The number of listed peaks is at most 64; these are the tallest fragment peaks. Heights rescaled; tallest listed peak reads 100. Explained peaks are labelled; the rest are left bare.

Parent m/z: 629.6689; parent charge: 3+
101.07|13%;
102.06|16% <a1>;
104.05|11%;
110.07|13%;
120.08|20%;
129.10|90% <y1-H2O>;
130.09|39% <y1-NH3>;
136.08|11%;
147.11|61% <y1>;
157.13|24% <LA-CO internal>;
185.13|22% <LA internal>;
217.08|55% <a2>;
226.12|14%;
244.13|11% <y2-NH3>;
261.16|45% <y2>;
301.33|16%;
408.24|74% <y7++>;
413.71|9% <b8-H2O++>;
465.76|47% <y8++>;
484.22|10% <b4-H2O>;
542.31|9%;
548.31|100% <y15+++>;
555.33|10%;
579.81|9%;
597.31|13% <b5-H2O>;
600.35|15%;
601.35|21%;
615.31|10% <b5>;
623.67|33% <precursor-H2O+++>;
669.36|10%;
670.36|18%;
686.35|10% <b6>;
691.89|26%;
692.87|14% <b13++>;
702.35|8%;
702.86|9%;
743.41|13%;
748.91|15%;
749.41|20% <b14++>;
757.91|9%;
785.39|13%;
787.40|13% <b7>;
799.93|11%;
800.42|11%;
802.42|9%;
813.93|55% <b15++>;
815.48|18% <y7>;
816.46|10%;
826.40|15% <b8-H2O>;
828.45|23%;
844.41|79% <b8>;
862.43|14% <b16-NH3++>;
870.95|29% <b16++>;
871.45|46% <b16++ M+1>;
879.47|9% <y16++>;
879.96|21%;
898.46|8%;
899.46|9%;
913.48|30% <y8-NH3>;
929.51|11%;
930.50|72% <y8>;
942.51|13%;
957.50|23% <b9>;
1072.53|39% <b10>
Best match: EDTRLATGLDGVRIENK
Chance of being right: 99%
Matched intensity: 74%
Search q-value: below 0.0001
Measured neutral mass: 1885.985 Da
Order not fixed by the main ion series: T3-L5, G11-R13

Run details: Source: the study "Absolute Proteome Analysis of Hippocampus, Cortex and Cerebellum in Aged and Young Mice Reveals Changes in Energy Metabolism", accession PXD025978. This sample is of Mus musculus origin. Experimental condition: strain: C57BL/10J; extract: SDS lysate, MED FASP LysC and trypsin digest. Enzyme used for proteolysis: trypsin. MS2 spectra: HCD, acquired on Q Exactive HF.